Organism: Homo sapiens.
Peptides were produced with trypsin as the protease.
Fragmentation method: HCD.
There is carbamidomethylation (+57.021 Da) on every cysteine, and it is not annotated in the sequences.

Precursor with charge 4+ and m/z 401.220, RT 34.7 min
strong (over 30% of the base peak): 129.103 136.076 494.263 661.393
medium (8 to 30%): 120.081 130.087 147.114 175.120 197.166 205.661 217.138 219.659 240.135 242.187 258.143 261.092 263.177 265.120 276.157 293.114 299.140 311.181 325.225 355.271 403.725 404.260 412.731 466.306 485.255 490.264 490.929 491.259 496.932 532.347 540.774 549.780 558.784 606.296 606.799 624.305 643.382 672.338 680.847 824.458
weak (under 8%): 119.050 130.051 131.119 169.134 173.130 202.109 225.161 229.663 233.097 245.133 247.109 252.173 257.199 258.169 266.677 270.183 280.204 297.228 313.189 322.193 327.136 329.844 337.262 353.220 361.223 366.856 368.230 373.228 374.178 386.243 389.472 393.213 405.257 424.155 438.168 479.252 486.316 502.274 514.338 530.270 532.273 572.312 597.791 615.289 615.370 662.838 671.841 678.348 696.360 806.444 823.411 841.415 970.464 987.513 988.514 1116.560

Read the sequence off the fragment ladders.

The precursor, m/z 401.220 with charge state 4+, has neutral mass 1600.851 Da.

In the y series, reading runs from the C-terminus and begins at water plus a proton (19.018):
y1 147.114: +128.096 = K
y2 276.157: +129.043 = E
y4 532.347: +256.190 = possibly K + K
y5 661.393: +129.046 = E
y6 824.458: +163.065 = Y
y7 987.513: +163.055 = Y
y8 1116.560: +129.047 = E
Subtract the last y ion from the whole peptide (MH+): 485.30 = an unassigned stretch

For the b series, read from the N-terminus and start from a proton (1.007):
b2 242.187: +241.180 = possibly K + L/I (order not shown)
b3 355.271: +113.084 = L/I
b4 486.316: +131.045 = M

That gives [gap 241.180]LMEYYE[gap 256.190]EK; these steps do not settle the rest. L is written for L/I.

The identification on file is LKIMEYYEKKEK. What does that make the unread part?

Gap 241.180 -> LK (241.179)
Gap 256.190 -> KK (256.190)
The peptide's calculated mass is 1600.853 Da.

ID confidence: strong
Ion assignments:
y1-H2O	129.103
y1-NH3	130.087
Imm-Y	136.076
y1	147.114
b3-H2O++	169.134
int(IM-CO)	217.138
b2-NH3	225.161
int(ME-CO)	233.097
b2	242.187
int(IM)	245.133
int(KK)	257.199
y2-H2O	258.143
int(ME)	261.092
int(EY-CO)	265.120
y4++	266.677
y2	276.157
int(EY)	293.114
int(YY-CO)	299.140
y5-H2O++	322.193
int(YY)	327.136
y7+++	329.844
b3-H2O	337.262
b3	355.271
int(KIM)	373.228
int(IME)	374.178
y3-H2O	386.243
y6-H2O++	403.725
y6++	412.731
int(MEY)	424.155
y7-H2O++	485.255
b4	486.316
y7++	494.263
y11+++	496.932
int(KIME)	502.274
y4-H2O	514.338
y4	532.347
y8-H2O++	549.780
y8++	558.784
y9++	624.305
y5-H2O	643.382
y5	661.393
y10-H2O++	671.841
y10-NH3++	672.338
y10++	680.847
y6-H2O	806.444
y6	824.458
y7	987.513
y8	1116.560